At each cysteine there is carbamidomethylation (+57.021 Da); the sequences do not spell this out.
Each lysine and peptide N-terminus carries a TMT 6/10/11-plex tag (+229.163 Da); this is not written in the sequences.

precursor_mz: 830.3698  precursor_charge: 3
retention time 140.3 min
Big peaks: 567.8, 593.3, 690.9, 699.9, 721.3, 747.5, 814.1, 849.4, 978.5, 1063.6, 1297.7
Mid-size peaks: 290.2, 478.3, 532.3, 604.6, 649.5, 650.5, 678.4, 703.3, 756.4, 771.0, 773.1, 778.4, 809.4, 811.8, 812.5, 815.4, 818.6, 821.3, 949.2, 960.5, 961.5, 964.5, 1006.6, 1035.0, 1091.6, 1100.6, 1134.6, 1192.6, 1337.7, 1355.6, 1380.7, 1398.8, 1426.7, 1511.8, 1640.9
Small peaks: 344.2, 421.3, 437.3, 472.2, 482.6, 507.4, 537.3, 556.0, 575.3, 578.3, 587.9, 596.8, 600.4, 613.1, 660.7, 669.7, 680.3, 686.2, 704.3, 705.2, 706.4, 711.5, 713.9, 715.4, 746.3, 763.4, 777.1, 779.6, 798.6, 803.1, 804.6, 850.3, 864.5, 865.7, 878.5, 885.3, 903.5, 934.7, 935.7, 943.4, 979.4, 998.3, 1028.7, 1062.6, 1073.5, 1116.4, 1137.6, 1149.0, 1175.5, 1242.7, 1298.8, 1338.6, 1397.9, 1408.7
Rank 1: DSEGCWVAYTLEQQDGMDR [secure, 99%]
Mass error: +1.5 ppm
Explained intensity: 72%
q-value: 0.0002
Organism: Homo sapiens
Precursor neutral mass: 2488.088 Da
Residues the ladder does not order: D1-C5, D18-R19
Fragment ions:
  290.2 y2
  421.3 y3
  478.3 y4
  593.3 y5
  721.3 y6
  849.4 y7
  978.5 y8
  1091.6 y9
  1192.6 y10
  596.8 y10^2
  1355.6 y11
  678.4 y11^2
  1426.7 y12
  713.9 y12^2
  763.4 y13^2
  778.4 b5
  964.5 b6
  1063.6 b7
  532.3 b7^2
  1134.6 b8
  567.8 b8^2
  1297.7 b9
  649.5 b9^2
  1398.8 b10
  699.9 b10^2
  1511.8 b11
  756.4 b11^2
  1640.9 b12
  949.2 b14^2
  1006.6 b15^2
  1035.0 b16^2
  1100.6 b17^2
  575.3 y5-H2O
  960.5 y8-H2O
  1337.7 y11-H2O
  1408.7 y12-H2O
  600.4 b4-H2O
  1380.7 b10-H2O
  690.9 b10-H2O^2
  747.5 b11-H2O^2
  779.6 b5+i
  850.3 y7+i
  979.4 y8+i
  1298.8 b9+i

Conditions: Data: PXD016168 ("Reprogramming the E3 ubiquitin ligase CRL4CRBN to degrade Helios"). The sample was prepared from Homo sapiens. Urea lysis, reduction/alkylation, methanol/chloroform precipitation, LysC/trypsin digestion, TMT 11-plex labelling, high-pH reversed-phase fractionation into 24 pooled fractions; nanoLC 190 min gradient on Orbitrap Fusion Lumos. Experimental condition: run type: fraction series; strain: Jurkat; material: cells; health: T-cell acute lymphoblastic leukemia cell line; time: 4 hours; tmt channels: vehicle (DMSO) x3, ALV1 1 µM, ALV2 1 µM; fraction: 18. Protease for the digest: trypsin. The spectra come from Orbitrap Fusion Lumos, and fragmentation was by CID. Low-resolution MS/MS; allow 0.5 m/z on fragment masses.